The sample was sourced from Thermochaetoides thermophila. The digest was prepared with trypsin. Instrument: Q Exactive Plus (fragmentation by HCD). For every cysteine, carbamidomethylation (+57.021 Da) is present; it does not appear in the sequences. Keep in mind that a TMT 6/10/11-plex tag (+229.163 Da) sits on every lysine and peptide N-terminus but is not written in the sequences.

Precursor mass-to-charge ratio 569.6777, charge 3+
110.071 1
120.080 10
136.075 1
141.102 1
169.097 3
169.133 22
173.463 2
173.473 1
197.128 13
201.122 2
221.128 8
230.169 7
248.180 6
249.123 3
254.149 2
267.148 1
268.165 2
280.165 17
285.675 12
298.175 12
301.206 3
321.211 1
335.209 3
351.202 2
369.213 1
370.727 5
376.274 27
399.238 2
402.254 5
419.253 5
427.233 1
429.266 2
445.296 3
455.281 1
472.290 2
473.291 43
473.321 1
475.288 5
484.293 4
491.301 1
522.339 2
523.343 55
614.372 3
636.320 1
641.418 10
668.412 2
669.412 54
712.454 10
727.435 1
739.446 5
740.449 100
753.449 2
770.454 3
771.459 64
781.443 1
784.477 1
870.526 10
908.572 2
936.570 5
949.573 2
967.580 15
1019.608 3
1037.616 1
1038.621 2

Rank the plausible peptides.
1. ATAPVAPVTFFK 99%

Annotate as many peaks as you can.
376.274 → y1 +K
523.343 → y2 +F
771.459 → y4 +TF
870.526 → y5 +V
967.580 → y6 +P
484.293 → y6^2
1038.621 → y7 +A
301.206 → b1 +A
402.254 → b2 +T
473.291 → b3 +A
669.412 → b5 +PV
740.449 → b6 +A
936.570 → b8 +PV
1037.616 → b9 +T
753.449 → y4-H2O
949.573 → y6-H2O
475.288 → y6-H2O^2
455.281 → b3-H2O
1019.608 → b9-H2O
445.296 → a3
641.418 → a5
712.454 → a6
908.572 → a8
141.102 → int AP-CO
169.097 → int AP
169.133 → int PV-CO
197.128 → int PV
201.122 → int VT
221.128 → int TF-CO
249.123 → int TF
268.165 → int APV
280.165 → int PVT-H2O
298.175 → int PVT
369.213 → int TAPV
120.080 → imm(F)
230.169 → tag ion

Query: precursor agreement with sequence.
The error is -3.5 ppm relative to the theoretical m/z of 569.6797.

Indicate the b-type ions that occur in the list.
b1, b2, b3, b5, b6, b8 and b9.